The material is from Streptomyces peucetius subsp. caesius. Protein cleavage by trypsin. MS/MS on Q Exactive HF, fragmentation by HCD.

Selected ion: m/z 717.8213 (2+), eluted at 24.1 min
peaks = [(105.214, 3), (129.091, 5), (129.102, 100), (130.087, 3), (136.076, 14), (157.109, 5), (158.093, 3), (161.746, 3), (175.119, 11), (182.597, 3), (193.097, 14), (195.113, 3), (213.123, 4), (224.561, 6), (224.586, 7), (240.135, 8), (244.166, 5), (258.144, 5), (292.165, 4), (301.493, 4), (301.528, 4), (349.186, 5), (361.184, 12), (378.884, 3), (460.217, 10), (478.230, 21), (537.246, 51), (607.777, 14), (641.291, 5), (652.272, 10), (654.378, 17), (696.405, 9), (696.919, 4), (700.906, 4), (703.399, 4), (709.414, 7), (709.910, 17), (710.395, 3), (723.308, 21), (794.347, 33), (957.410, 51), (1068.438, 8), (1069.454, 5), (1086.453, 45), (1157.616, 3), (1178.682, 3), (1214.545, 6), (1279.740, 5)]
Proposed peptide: GYKEYAADGMSSR 99%
Chemical formula: C60H91N17O22S
Calculated monoisotopic mass: 1433.6245 Da
Share of listed intensity explained: 58%
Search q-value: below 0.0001
Assigned peaks:
136.076 imm. Y
157.109 y1-H2O
158.093 y1-NH3
175.119 y1
193.097 a2
240.135 int KE-H2O
258.144 int KE
292.165 int YK
349.186 b3
460.217 b4-H2O
478.230 b4
537.246 y5
607.777 y11²⁺
641.291 b5
652.272 y6
723.308 y7
794.347 y8
957.410 y9
1068.438 b10-H2O
1086.453 b10
1214.545 y11